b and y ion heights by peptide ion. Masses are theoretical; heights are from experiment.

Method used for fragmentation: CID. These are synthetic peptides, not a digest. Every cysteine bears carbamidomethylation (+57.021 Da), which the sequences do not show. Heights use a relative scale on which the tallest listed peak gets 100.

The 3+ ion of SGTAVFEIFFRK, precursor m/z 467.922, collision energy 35
[
145.061[3] [b2]
147.113[1] [y1]
225.645[1] [y3 2+]
246.108[5] [b3]
299.179[11] [y4 2+]
303.214[1] [y2]
317.146[1] [b4]
355.721[20] [y5 2+]
416.214[2] [b5]
420.242[14] [y6 2+]
450.282[10] [y3]
493.777[23] [y7 2+]
543.311[54] [y8 2+]
578.829[73] [y9 2+]
597.351[8] [y4]
628.327[2] [b11 2+]
629.353[100] [y10 2+]
657.864[20] [y11 2+]
692.325[1] [b7]
710.435[2] [y5]
805.409[1] [b8]
839.477[1] [y6]
986.546[1] [y7]
1085.614[1] [y8]
]

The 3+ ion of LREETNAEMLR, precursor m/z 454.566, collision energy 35
[
175.119[13] [y1]
200.121[1] [b3 2+]
210.125[4] [y3 2+]
264.642[1] [b4 2+]
270.192[6] [b2]
274.647[7] [y4 2+]
288.203[30] [y2]
310.165[29] [y5 2+]
315.166[11] [b5 2+]
367.187[24] [y6 2+]
372.188[30] [b6 2+]
399.235[59] [b3]
407.706[75] [b7 2+]
419.243[100] [y3]
472.228[49] [b8 2+]
482.232[1] [y8 2+]
528.278[12] [b4]
548.286[85] [y4]
594.290[12] [b10 2+]
619.323[40] [y5]
624.804[4] [y10 2+]
629.325[25] [b5]
733.366[7] [y6]
743.368[19] [b6]
814.405[10] [b7]
834.414[1] [y7]
943.448[2] [b8]
1074.488[1] [b9]
]

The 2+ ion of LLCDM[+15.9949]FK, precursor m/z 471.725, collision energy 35
[
147.113[8] [y1]
227.175[36] [b2]
294.181[3] [y2]
358.641[42] [y5 2+]
387.206[12] [b3]
415.183[19] [y6 2+]
441.217[15] [y3]
502.233[3] [b4]
556.244[13] [y4]
649.268[8] [b5]
716.274[100] [y5]
796.337[15] [b6]
829.358[5] [y6]
]

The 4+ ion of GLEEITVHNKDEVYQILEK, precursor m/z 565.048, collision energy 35
[
171.113[3] [b2]
195.123[1] [y3 2+]
251.665[1] [y4 2+]
276.155[1] [y2]
300.155[1] [b3]
315.695[1] [y5 2+]
374.536[1] [b10 3+]
389.239[3] [y3]
397.226[2] [y6 2+]
422.231[1] [y10 3+]
429.198[1] [b4]
440.232[1] [b8 2+]
446.761[1] [y7 2+]
455.893[1] [b12 3+]
460.245[1] [y11 3+]
488.916[1] [b13 3+]
497.254[1] [b9 2+]
502.324[4] [y4]
505.932[1] [y12 3+]
511.282[1] [y8 2+]
538.954[1] [y13 3+]
542.282[1] [b5]
543.270[1] [b14 3+]
561.301[1] [b10 2+]
568.795[1] [y9 2+]
585.956[3] [b15 3+]
610.332[5] [y15 3+]
630.382[3] [y5]
632.843[1] [y10 2+]
643.330[1] [b6]
653.346[16] [y16 3+]
661.346[1] [b17 3+]
683.336[1] [b12 2+]
696.360[100] [y17 3+]
704.360[1] [b18 3+]
732.870[5] [b13 2+]
734.055[2] [y18 3+]
742.398[1] [b7]
758.394[1] [y12 2+]
793.445[3] [y6]
807.928[1] [y13 2+]
814.402[2] [b14 2+]
858.452[1] [y14 2+]
878.431[3] [b15 2+]
879.457[1] [b8]
892.514[1] [y7]
914.994[1] [y15 2+]
934.973[1] [b16 2+]
991.515[1] [b17 2+]
993.500[1] [b9]
1021.556[1] [y8]
1136.583[1] [y9]
]

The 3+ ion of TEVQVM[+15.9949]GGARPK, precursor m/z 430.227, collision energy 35
[
147.113[1] [y1]
200.637[1] [y3 2+]
231.098[100] [b2]
236.156[1] [y4 2+]
244.166[2] [y2]
264.666[1] [y5 2+]
293.177[5] [y6 2+]
330.166[12] [b3]
400.267[2] [y3]
458.225[4] [b4]
523.258[2] [b10 2+]
528.325[3] [y5]
557.293[10] [b5]
571.785[1] [b11 2+]
585.347[28] [y6]
594.314[43] [y11 2+]
704.328[1] [b6]
732.382[3] [y7]
761.350[1] [b7]
818.371[1] [b8]
831.451[2] [y8]
889.408[1] [b9]
959.509[1] [y9]
1045.510[1] [b10]
]

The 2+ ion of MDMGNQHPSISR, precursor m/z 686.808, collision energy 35
[
247.075[2] [b2]
262.151[4] [y2]
348.693[1] [y6 2+]
375.235[2] [y3]
378.115[1] [b3]
407.652[1] [b7 2+]
412.722[1] [y7 2+]
435.137[1] [b4]
456.179[1] [b8 2+]
462.267[4] [y4]
469.744[2] [y8 2+]
498.254[10] [y9 2+]
549.180[2] [b5]
559.320[89] [y5]
563.775[100] [y10 2+]
621.288[7] [y11 2+]
677.238[13] [b6]
696.379[23] [y6]
814.297[41] [b7]
824.437[8] [y7]
911.350[2] [b8]
938.480[3] [y8]
995.502[6] [y9]
998.382[1] [b9]
1111.466[5] [b10]
1126.542[1] [y10]
1198.498[2] [b11]
1241.569[1] [y11]
]

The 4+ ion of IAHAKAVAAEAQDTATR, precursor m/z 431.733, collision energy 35
[
174.106[1] [y3 2+]
174.445[1] [b5 3+]
175.119[2] [y1]
185.128[5] [b2]
197.116[1] [b4 2+]
198.124[1] [b6 3+]
224.629[8] [y4 2+]
231.147[1] [b7 3+]
261.163[1] [b5 2+]
276.167[27] [y2]
282.143[10] [y5 2+]
296.682[1] [b6 2+]
322.187[8] [b3]
345.198[10] [b11 3+]
346.172[17] [y6 2+]
346.216[17] [b7 2+]
347.204[59] [y3]
381.691[100] [y7 2+]
381.735[100] [b8 2+]
387.884[97] [b12 3+]
393.224[3] [b4]
417.253[10] [b9 2+]
426.226[1] [b13 3+]
446.212[1] [y8 2+]
448.251[25] [y4]
459.909[70] [b14 3+]
468.248[9] [y14 3+]
481.731[28] [y9 2+]
481.775[28] [b10 2+]
483.588[10] [b15 3+]
513.934[3] [y15 3+]
517.249[53] [y10 2+]
517.271[53] [b16 3+]
517.293[53] [b11 2+]
521.319[5] [b5]
537.613[1] [y16 3+]
563.278[53] [y5]
566.783[1] [y11 2+]
581.322[39] [b12 2+]
592.357[4] [b6]
602.302[1] [y12 2+]
638.836[22] [b13 2+]
689.360[5] [b14 2+]
691.337[3] [y6]
691.425[3] [b7]
724.878[1] [b15 2+]
762.374[2] [y7]
762.462[2] [b8]
770.397[1] [y15 2+]
775.402[1] [b16 2+]
833.499[1] [b9]
891.417[1] [y8]
962.454[1] [y9]
962.542[1] [b10]
1033.491[1] [y10]
1033.579[1] [b11]
]

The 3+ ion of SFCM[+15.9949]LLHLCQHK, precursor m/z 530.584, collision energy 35
[
235.108[10] [b2]
284.172[2] [y2]
343.176[1] [y5 2+]
395.138[2] [b3]
411.706[6] [y6 2+]
412.230[6] [y3]
468.248[6] [y7 2+]
524.790[11] [y8 2+]
542.174[1] [b4]
572.261[1] [y4]
589.761[4] [b9 2+]
598.307[13] [y9 2+]
655.258[1] [b5]
678.323[100] [y10 2+]
685.345[2] [y5]
722.320[3] [b11 2+]
751.857[2] [y11 2+]
768.342[1] [b6]
822.404[1] [y6]
905.401[1] [b7]
935.488[1] [y7]
1048.572[1] [y8]
1306.574[1] [b10]
]

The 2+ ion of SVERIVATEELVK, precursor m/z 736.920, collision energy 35
[
246.181[9] [y2]
316.150[1] [b3]
359.265[11] [y3]
378.224[1] [b7 2+]
395.221[1] [y7 2+]
428.748[3] [b8 2+]
472.251[9] [b4]
488.308[20] [y4]
493.269[3] [b9 2+]
501.298[3] [y9 2+]
557.791[15] [b10 2+]
579.348[20] [y10 2+]
585.336[8] [b5]
614.333[10] [b11 2+]
617.350[7] [y5]
663.867[6] [b12 2+]
684.404[40] [b6]
693.404[3] [y12 2+]
718.398[25] [y6]
755.441[24] [b7]
789.435[20] [y7]
856.489[17] [b8]
888.504[13] [y8]
985.531[47] [b9]
1001.588[10] [y9]
1114.574[100] [b10]
1157.689[1] [y10]
1227.658[89] [b11]
1286.731[1] [y11]
1326.726[73] [b12]
]

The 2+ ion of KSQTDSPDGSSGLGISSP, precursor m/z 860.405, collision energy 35
[
290.135[3] [y3]
344.193[1] [b3]
403.219[1] [y4]
445.241[2] [b4]
460.240[3] [y5]
502.220[1] [b10 2+]
560.267[13] [b5]
573.324[2] [y6]
574.247[1] [b12 2+]
630.346[7] [y7]
630.789[7] [b13 2+]
647.299[21] [b6]
659.299[10] [b14 2+]
715.842[53] [b15 2+]
717.378[7] [y8]
744.352[2] [b7]
759.358[33] [b16 2+]
802.874[100] [b17 2+]
804.410[4] [y9]
859.379[1] [b8]
916.401[4] [b9]
976.458[1] [y11]
1003.433[12] [b10]
1073.511[21] [y12]
1090.465[11] [b11]
1147.486[5] [b12]
1160.543[13] [y13]
1260.570[30] [b13]
1275.570[1] [y14]
1317.592[8] [b14]
1376.618[2] [y15]
1430.676[39] [b15]
1504.676[1] [y16]
1517.708[13] [b16]
1591.708[1] [y17]
1604.740[4] [b17]
]

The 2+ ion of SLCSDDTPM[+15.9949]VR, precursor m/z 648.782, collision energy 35
[
201.123[2] [b2]
274.187[2] [y2]
310.165[1] [y5 2+]
361.154[8] [b3]
367.679[1] [y6 2+]
421.223[1] [y3]
425.192[1] [y7 2+]
448.186[2] [b4]
468.708[1] [y8 2+]
518.276[49] [y4]
548.724[100] [y9 2+]
563.213[7] [b5]
605.266[1] [y10 2+]
619.323[14] [y5]
678.240[7] [b6]
734.350[13] [y6]
779.288[22] [b7]
849.377[11] [y7]
876.340[1] [b8]
936.409[33] [y8]
1023.376[1] [b9]
1096.440[10] [y9]
1122.444[4] [b10]
]

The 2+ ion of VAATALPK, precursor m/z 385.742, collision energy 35
[
147.113[1] [y1]
171.113[33] [b2]
214.647[1] [y4 2+]
242.150[4] [b3]
244.166[5] [y2]
265.171[1] [y5 2+]
300.689[1] [y6 2+]
336.208[1] [y7 2+]
343.198[2] [b4]
357.250[2] [y3]
414.235[1] [b5]
428.287[5] [y4]
527.319[3] [b6]
529.334[10] [y5]
600.372[100] [y6]
624.372[1] [b7]
671.409[16] [y7]
]

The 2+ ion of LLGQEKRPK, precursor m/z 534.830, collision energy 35
[
227.175[9] [b2]
244.166[10] [y2]
284.197[5] [b3]
329.206[7] [y5 2+]
393.235[2] [y6 2+]
400.267[11] [y3]
412.255[3] [b4]
413.251[16] [b7 2+]
421.746[46] [y7 2+]
461.777[19] [b8 2+]
478.288[29] [y8 2+]
528.362[100] [y4]
541.298[7] [b5]
657.404[19] [y5]
669.393[24] [b6]
785.463[6] [y6]
825.494[21] [b7]
842.484[13] [y7]
922.547[3] [b8]
]